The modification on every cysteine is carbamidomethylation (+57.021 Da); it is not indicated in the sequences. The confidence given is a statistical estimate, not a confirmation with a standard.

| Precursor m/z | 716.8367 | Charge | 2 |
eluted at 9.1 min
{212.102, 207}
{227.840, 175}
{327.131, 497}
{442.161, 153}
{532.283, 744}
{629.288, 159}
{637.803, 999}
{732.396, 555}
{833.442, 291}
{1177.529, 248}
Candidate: GTPNDDTTVTAGGAR
Conf.: 90%
PTMs: none
Elemental formula: C56H93N19O25
Cleavages seen: 5 of 14
From protein: TonB family protein (MXAN_0821, Q1DE39)
Protein's organism: Myxococcus xanthus
Observed mass: 1431.659 Da
Residues the ladder does not order: G1-T2, N4-D6, T8-V9, T10-R15
Matched peaks:
- 637.803: y13²⁺
- 532.283: y6
- 732.396: y8
- 327.131: int(PND)
- 833.442: y9
- 1177.529: y12
- 212.102: int(PN)
- 629.288: y13-NH3²⁺

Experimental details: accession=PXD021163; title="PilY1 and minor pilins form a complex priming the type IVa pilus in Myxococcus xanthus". Sample from Myxococcus xanthus DK 1622. The sample: strain: DK1622 derivative. The digestion used trypsin. Tandem mass spectra were obtained on Q Exactive.